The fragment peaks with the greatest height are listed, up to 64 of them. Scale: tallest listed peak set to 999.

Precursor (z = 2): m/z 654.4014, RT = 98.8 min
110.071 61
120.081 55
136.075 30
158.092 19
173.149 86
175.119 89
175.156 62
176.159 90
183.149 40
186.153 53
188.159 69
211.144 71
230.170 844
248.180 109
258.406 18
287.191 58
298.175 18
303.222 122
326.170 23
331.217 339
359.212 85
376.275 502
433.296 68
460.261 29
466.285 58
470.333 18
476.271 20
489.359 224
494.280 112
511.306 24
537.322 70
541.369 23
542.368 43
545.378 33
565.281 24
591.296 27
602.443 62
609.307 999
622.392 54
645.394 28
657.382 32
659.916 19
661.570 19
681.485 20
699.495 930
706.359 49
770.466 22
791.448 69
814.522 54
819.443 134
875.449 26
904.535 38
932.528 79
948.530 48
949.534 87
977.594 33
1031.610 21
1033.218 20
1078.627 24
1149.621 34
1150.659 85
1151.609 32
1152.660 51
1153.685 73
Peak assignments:
mz,ion
136.075,Imm-Y
183.149,internal PL-CO
211.144,internal PL
230.170,cleaved tag
303.222,a1+
326.170,internal DPL
331.217,b1+
376.275,y1+
466.285,a2+
476.271,b2-H2O+
489.359,y2+
494.280,b2+
591.296,b3-H2O+
602.443,y3+
609.307,b3+
645.394,p-H2O++
681.485,y4-H2O+
699.495,y4+
706.359,b4+
791.448,a5+
814.522,y5+
819.443,b5+
904.535,a6+
932.528,b6+
977.594,y6+
Possible peptides:
- [+229.1629]-TYDPLIK[+229.1629], probability 99%
Explained intensity: 73%
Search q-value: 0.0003

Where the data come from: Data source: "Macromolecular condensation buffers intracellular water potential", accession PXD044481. Sample from Mus musculus. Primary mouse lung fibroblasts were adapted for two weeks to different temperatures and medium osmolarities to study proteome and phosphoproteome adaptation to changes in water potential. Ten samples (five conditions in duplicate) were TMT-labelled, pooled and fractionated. Lysis in urea, Lys-C/trypsin digestion, TMT10plex labelling, pooled, basic pH reverse-phase fractionation into 18 fractions, nanoLC-MS/MS on Q Exactive Plus, data-dependent acquisition. Conditions of this sample: material: primary lung fibroblasts; tmt channels: control, hypoosmotic, hyperosmotic, low temperature, high temperature (duplicates) mixed in one run. The enzyme used for digestion was trypsin. Fragmentation = HCD.